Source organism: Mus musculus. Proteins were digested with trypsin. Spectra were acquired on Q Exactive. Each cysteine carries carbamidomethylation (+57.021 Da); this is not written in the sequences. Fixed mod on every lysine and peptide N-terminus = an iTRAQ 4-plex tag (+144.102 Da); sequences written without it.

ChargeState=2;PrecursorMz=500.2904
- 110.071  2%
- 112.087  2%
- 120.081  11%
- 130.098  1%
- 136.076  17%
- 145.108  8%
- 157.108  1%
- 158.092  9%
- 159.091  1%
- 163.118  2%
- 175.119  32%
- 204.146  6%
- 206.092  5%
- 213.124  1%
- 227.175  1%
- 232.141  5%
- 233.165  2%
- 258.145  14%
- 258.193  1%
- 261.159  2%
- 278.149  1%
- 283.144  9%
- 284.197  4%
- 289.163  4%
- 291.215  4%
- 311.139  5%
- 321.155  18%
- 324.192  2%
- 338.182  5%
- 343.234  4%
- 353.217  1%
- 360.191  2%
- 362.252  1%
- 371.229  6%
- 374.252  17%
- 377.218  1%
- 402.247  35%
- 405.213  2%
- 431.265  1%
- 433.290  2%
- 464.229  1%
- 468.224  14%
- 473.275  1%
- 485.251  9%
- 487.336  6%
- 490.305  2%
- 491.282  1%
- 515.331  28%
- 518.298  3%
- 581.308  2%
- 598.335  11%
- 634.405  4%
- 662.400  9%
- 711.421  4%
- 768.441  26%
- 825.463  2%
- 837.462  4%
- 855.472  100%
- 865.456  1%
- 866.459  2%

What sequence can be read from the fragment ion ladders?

Since the precursor at m/z 500.2904 has charge 2+, its neutral mass is 998.566 Da.

y series, reading in from the C-terminus, initial value water plus a proton (19.018):
y1 175.119: +156.101 = R
y2 338.182: +163.063 = Y
y3 485.251: +147.069 = F
y4 598.335: +113.084 = L/I
y5 711.421: +113.086 = L/I
y6 768.441: +57.020 = G
Last y ion to MH+: 231.13 = S with the terminal +144.10

b series, read from the N-terminus, beginning at a proton (1.007):
b1 232.141: +231.134 = S with the terminal +144.10
b2 289.163: +57.022 = G
b3 402.247: +113.084 = L/I
b4 515.331: +113.084 = L/I
b5 662.400: +147.069 = F
b6 825.463: +163.063 = Y
From the last b ion to the whole peptide (MH+, less water): 156.10 = R

Match: SGLIFYR, calculated mass 998.567 Da. The mass differences alone cannot distinguish L from I.

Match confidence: 0.99
Annotated peaks:
112.087	Imm-R-NH3
120.081	Imm-F
136.076	Imm-Y
145.108	tag ion
157.108	y1-H2O
158.092	y1-NH3
175.119	y1
204.146	a1
227.175	internal-LI
232.141	b1
233.165	internal-IF-CO
261.159	internal-IF
283.144	internal-FY-CO
284.197	internal-GLI
289.163	b2
311.139	internal-FY
321.155	y2-NH3
338.182	y2
374.252	a3
402.247	b3
431.265	internal-GLIF
468.224	y3-NH3
485.251	y3
487.336	a4
491.282	p-H2O++
515.331	b4
581.308	y4-NH3
598.335	y4
634.405	a5
662.400	b5
711.421	y5
768.441	y6
825.463	b6